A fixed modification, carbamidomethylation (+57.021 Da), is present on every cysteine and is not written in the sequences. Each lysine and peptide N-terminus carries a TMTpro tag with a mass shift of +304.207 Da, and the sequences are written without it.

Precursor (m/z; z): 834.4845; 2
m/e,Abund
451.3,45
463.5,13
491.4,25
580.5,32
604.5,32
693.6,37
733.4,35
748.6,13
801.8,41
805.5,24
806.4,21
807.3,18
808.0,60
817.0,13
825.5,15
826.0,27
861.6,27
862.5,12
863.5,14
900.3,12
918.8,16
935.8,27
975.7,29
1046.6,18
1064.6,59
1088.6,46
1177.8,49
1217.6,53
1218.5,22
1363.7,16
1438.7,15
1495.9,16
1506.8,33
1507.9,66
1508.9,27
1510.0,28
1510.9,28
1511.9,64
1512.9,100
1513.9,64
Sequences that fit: {"WLEQNLEK": 0.99}
Mods: only the fixed ones
Elemental formula: C64[13C]14H124N14[15N]4O21
Monoisotopic mass: 1666.9540 Da
Share of listed intensity explained: 45%
Bonds covered: 7 of 7
Protein's organism: Mus musculus
Neutral mass: 1666.954 Da
Order not fixed by the main ion series: none
Peak identities: y1 = 451.3, a1 = 463.5, b1 = 491.4, y2 = 580.5, b2 = 604.5, y3 = 693.6, b3 = 733.4, p-H2O^2 = 825.5, b4 = 861.6, b4 iso1 = 862.5, y5 = 935.8, b5 = 975.7, y6-H2O = 1046.6, y6 = 1064.6, b6 = 1088.6, y7 = 1177.8, b7 = 1217.6, b7 iso1 = 1218.5

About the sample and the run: Organism: Mus musculus. Half retinas extracted in methanol:acetonitrile:water, protein pellets resolubilized, reduced, alkylated, trypsin digested, C18 cleaned, TMTpro 16-plex labelled with pooled carrier; nanoLC 180 min on Orbitrap Eclipse with FAIMS, SPS MS3 real-time search, positive mode. Sample details: material: retina; mixed conditions: nine mouse strains at 4, 12 and 18 months, both sexes, plus pooled carrier channel. For digestion, trypsin was used. Instrument: Orbitrap Eclipse (fragmentation by CID). Fragment masses are of low resolution, good to about 0.5 m/z.